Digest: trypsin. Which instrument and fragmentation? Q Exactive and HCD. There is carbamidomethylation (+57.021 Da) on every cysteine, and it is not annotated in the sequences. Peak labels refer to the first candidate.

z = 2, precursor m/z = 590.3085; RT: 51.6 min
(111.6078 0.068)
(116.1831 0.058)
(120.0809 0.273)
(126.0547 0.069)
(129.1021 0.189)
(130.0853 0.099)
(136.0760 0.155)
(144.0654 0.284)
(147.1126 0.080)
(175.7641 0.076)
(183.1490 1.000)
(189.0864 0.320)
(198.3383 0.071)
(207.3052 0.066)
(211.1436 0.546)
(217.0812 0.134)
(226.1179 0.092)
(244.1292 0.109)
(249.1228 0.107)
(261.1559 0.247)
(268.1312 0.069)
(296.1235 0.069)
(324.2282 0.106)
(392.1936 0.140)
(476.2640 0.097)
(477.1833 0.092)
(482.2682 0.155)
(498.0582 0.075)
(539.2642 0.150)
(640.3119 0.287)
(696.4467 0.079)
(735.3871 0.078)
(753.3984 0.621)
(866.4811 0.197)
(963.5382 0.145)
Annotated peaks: 120.0809 imm. F, 129.1021 y1-H2O+, 130.0853 y1-NH3+, 147.1126 y1+, 183.1490 internal-PI-CO, 189.0864 a2+, 211.1436 internal-PI, 217.0812 b2+, 244.1292 y2-NH3+, 249.1228 internal-TF, 261.1559 y2+, 296.1235 b3-H2O+, 324.2282 internal-PIL, 392.1936 y3+, 482.2682 y8++, 539.2642 y4+, 640.3119 y5+, 735.3871 y6-H2O+, 753.3984 y6+, 866.4811 y7+, 963.5382 y8+
Rank 1: DTPILTFMNK
Conf.: confident, 99%
Modified residues: none
Molecular formula: C53H86N12O16S
Calculated mass: 1178.6005 Da
Precursor error: +1.6 ppm
Intensity explained: 79%
Cleavages seen: 8 of 9
Measured neutral mass: 1178.602 Da
Stretches of unproven order: D1-T2